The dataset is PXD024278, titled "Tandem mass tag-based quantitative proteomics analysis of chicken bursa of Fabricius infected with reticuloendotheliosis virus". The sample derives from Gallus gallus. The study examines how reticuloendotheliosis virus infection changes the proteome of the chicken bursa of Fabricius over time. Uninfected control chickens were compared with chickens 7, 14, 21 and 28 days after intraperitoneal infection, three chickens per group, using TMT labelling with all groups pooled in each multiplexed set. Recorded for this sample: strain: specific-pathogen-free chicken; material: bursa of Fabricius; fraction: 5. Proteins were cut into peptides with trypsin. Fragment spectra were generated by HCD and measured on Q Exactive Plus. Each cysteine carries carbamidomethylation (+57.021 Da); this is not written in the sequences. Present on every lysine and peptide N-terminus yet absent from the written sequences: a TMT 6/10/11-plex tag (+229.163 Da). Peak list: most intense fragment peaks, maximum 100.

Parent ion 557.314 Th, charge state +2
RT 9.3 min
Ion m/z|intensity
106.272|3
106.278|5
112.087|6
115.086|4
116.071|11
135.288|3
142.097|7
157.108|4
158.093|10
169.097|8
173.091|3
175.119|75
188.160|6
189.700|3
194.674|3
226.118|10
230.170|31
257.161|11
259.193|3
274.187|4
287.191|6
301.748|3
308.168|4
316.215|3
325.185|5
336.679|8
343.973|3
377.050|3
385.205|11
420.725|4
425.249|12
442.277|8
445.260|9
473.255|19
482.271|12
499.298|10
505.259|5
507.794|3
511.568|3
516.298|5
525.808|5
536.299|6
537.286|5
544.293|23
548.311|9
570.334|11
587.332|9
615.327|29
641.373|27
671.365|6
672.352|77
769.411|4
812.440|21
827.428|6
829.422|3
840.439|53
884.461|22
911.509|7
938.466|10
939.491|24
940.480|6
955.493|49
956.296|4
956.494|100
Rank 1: GGEAAGPAVR, probability 0.99
Modifications: only the fixed ones | Share of listed intensity explained: 60% | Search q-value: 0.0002 | Protein: non-specific serine/threonine protein kinase (KSR1, A0A8V1AP60) | Position in protein: 19-28 | Species: Gallus gallus | Precursor neutral mass: 1112.613 Da | Residues the ladder does not order: G2-E3
Matched peaks: 175.119 y1 | 274.187 y2 | 442.277 y4 | 499.298 y5 | 570.334 y6 | 641.373 y7 | 827.428 y9 | 287.191 b1 | 473.255 b3 | 544.293 b4 | 615.327 b5 | 672.352 b6 | 769.411 b7 | 840.439 b8 | 157.108 y1-H2O | 158.093 y1-NH3 | 257.161 y2-NH3 | 425.249 y4-NH3 | 482.271 y5-NH3 | 259.193 a1 | 316.215 a2 | 445.260 a3 | 516.298 a4 | 587.332 a5 | 812.440 a8 | 548.311 prec-H2O^2 | 169.097 int(PA) | 226.118 int(AGP) | 325.185 int(GPAV) | 112.087 R-NH3 immonium | 230.170 whole tag